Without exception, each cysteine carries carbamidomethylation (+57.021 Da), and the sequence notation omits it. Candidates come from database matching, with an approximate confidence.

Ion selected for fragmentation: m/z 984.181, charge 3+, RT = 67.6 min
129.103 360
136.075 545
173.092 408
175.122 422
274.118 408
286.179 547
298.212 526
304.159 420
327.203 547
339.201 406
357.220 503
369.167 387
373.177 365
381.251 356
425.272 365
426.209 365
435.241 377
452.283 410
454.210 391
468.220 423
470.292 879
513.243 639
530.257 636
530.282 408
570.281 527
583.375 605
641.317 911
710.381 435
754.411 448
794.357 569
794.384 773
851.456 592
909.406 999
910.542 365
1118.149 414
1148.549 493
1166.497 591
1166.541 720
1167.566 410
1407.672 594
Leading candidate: TALLAIIGFMPTKGEGAIGSLDYTPEER, 0.90
Molecular formula: C132H212N32O42S
Calculated mass: 2949.5158 Da
Protein match: Ubiquitin-conjugating enzyme E2 J1 (Ube2j1, Q9JJZ4)
Location: 110-137
Measured neutral mass: 2949.521 Da
Order taken from the database: T1-A2, L4-A5, I7-E15, G16-I18, G19-L21, Y23-T24, P25-E26
Matched peaks:
* 175.122 = y1
* 304.159 = y2
* 530.257 = y4
* 794.357 = y6
* 909.406 = y7
* 1166.541 = y10
* 1407.672 = y13
* 173.092 = b2
* 286.179 = b3
* 470.292 = b5
* 583.375 = b6
* 381.251 = b4-H2O
* 452.283 = b5-H2O
* 298.212 = internal ALL
* 327.203 = internal PTK
* 136.075 = imm. Y

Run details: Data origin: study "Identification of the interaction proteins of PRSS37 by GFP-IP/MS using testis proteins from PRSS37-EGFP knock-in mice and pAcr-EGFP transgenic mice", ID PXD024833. The sample under study is from Mus musculus. Testis lysates immunoprecipitated with anti-GFP mAb magnetic beads; SDS elution, TCA precipitation, reduction/alkylation, trypsin digestion; nanoLC C18 90 min gradient on TripleTOF 5600, IDA mode. Conditions of this sample: material: testis; genotype: PRSS37-EGFP knock-in heterozygous; extract: anti-GFP immunoprecipitation. The digestion used trypsin. The data come from TripleTOF 5600.